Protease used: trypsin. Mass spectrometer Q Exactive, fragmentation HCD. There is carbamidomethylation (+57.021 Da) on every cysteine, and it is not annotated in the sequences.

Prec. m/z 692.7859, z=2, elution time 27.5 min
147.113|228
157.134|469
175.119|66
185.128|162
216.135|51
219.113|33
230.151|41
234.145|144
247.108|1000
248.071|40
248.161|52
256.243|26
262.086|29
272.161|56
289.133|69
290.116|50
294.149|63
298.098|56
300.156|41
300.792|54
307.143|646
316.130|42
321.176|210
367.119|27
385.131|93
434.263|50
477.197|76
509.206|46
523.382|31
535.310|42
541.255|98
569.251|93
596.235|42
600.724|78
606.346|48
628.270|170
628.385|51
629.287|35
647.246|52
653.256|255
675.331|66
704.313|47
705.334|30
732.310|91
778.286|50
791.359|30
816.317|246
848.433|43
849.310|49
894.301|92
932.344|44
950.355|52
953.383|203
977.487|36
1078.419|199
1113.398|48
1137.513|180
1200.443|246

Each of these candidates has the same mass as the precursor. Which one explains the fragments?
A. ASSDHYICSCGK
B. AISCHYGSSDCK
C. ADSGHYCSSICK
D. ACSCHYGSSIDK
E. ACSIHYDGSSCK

The answer is B. Matched b and y ions by option: 1 for A, 16 for B, 4 for C, 1 for D and 9 for E.

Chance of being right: 0.99
Identified fragments:
  307.143 y2
  157.134 a2
  653.256 y6
  816.317 y7
  1200.443 y10
  147.113 y1
  953.383 y8
  1078.419 b10
  185.128 b2
  541.255 a5
  385.131 int SCH
  569.251 b5
  732.310 b6
  600.724 y10^2
  477.197 y8^2
  289.133 y2-18
  272.161 b3
  298.098 int CH
  290.116 y2-17
  1113.398 y9
  509.206 y4
  596.235 y5
  248.071 int SC
  367.119 int SCH-18